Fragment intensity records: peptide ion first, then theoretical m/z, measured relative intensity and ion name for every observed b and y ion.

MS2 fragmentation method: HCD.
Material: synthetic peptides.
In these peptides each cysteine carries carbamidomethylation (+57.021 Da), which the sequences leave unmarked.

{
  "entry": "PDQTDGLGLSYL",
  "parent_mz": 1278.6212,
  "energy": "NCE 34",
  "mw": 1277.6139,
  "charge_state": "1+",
  "peakList": [[213.087, 45, "b2"], [295.165, 9, "y2"], [341.146, 100, "b3"], [382.197, 2, "y3"], [442.193, 35, "b4"], [552.303, 2, "y5"], [557.220, 60, "b5"], [614.242, 27, "b6"], [727.326, 12, "b7"], [784.347, 17, "b8"], [897.431, 5, "b9"], [938.483, 2, "y9"], [984.463, 3, "b10"]]
}

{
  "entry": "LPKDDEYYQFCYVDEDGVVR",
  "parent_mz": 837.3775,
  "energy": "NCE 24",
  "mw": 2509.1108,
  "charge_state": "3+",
  "peakList": [[175.119, 9, "y1"], [211.144, 2, "b2"], [274.187, 10, "y2"], [339.239, 2, "b3"], [373.256, 2, "y3"], [395.190, 1, "y7^2"], [430.277, 19, "y4"], [431.203, 2, "b7^2"], [444.725, 4, "y8^2"], [454.266, 1, "b4"], [512.735, 4, "b8^2"], [526.256, 6, "y9^2"], [545.304, 17, "y5"], [569.293, 3, "b5"], [576.764, 25, "b9^2"], [606.272, 20, "y10^2"], [650.298, 13, "b10^2"], [674.347, 23, "y6"], [679.806, 14, "y11^2"], [698.336, 7, "b6"], [730.314, 18, "b11^2"], [743.835, 7, "y12^2"], [789.374, 100, "y7"], [811.845, 13, "b12^2"], [825.367, 5, "y13^2"], [861.379, 29, "b13^2"], [861.399, 29, "b7"], [888.442, 72, "y8"], [918.893, 6, "b14^2"], [983.414, 2, "b15^2"], [1024.462, 19, "b8"], [1040.928, 2, "b16^2"], [1051.505, 54, "y9"], [1152.521, 21, "b9"], [1168.507, 2, "b19^2"], [1199.021, 1, "y19^2"], [1211.536, 28, "y10"], [1299.589, 11, "b10"], [1358.604, 18, "y11"], [1459.620, 4, "b11"], [1486.663, 2, "y12"], [1622.683, 2, "b12"]]
}

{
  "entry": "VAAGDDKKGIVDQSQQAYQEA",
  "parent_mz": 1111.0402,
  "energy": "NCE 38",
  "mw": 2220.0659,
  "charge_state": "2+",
  "peakList": [[171.113, 100, "b2"], [219.098, 4, "y2"], [242.150, 21, "b3"], [299.171, 8, "b4"], [347.156, 15, "y3"], [414.198, 13, "b5"], [510.219, 6, "y4"], [529.225, 18, "b6"], [585.312, 10, "b12^2"], [649.341, 5, "b13^2"], [657.320, 22, "b7"], [692.857, 4, "b14^2"], [756.886, 10, "b15^2"], [785.415, 39, "b8"], [820.916, 10, "b16^2"], [842.437, 30, "b9"], [955.521, 37, "b10"], [1054.589, 22, "b11"], [1169.616, 20, "b12"], [1297.675, 9, "b13"], [1384.707, 6, "b14"], [1512.765, 6, "b15"]]
}

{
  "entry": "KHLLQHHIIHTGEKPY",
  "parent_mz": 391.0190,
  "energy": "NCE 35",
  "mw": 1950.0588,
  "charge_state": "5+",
  "peakList": [[127.087, 1, "b3^3"], [133.584, 2, "b2^2"], [182.081, 15, "y1"], [246.668, 1, "b4^2"], [266.161, 11, "b2"], [279.134, 100, "y2"], [347.674, 3, "y6^2"], [353.194, 1, "y9^3"], [379.245, 6, "b3"], [398.880, 5, "y10^3"], [416.203, 17, "y7^2"], [444.567, 3, "y11^3"], [447.756, 11, "b7^2"], [472.745, 3, "y8^2"], [504.299, 7, "b8^2"], [515.620, 2, "b13^3"], [524.948, 2, "y13^3"], [529.287, 3, "y9^2"], [536.271, 5, "y4"], [560.841, 2, "b9^2"], [593.293, 16, "y5"], [597.817, 4, "y10^2"], [666.346, 3, "y11^2"], [694.341, 8, "y6"], [757.447, 3, "b6"], [831.400, 3, "y7"], [944.484, 2, "y8"]]
}